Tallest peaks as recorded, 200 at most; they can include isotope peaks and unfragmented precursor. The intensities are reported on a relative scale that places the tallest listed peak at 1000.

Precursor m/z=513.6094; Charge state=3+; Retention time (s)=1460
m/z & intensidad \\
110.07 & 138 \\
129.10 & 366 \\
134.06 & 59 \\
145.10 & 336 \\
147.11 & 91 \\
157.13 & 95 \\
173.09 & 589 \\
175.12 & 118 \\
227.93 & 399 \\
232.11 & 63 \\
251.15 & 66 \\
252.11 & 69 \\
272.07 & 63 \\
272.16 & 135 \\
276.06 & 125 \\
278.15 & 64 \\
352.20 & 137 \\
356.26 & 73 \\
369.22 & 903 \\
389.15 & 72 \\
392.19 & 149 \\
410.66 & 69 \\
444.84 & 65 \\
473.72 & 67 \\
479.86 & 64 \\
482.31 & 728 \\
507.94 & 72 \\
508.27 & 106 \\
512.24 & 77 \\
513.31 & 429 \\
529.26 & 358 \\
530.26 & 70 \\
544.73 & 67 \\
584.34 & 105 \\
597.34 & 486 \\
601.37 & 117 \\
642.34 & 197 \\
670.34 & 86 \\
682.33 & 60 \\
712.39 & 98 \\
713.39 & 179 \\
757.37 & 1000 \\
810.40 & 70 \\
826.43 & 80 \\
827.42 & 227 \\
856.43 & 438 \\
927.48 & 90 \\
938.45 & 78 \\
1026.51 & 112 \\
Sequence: KAALEAQNALHNMK
Match confidence: confident
Modified residues: none; Chemical formula: C65H111N21O20S; Theoretical neutral mass: 1537.8035 Da; Precursor mass error: +1.9 ppm; Matched intensity: 27%; Backbone bonds with an ion: 10 of 13; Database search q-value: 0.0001; Precursor neutral mass: 1537.806 Da; Order not shown by the fragments: K1-A2, A3-E5
Fragment assignments:
mz,ion
110.07,imm. H
129.10,y1-H2O
147.11,y1
278.15,y2
392.19,y3
507.94,precursor-NH3^3
508.27,precursor-NH3^3 13C
529.26,y4
530.26,y4 13C
584.34,b6
642.34,y5
670.34,y12^2
712.39,b7
713.39,y6
810.40,y7-NH3
826.43,b8
827.42,y7
938.45,y8-NH3
1026.51,y9

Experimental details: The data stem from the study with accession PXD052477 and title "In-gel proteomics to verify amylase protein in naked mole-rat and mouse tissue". Organisms in this study: Mus musculus and Heterocephalus glaber. Experimental condition: extract: in-gel tryptic digest. Protein cleavage by trypsin. Fragmentation was carried out by HCD, with Orbitrap Exploris 480 as the instrument.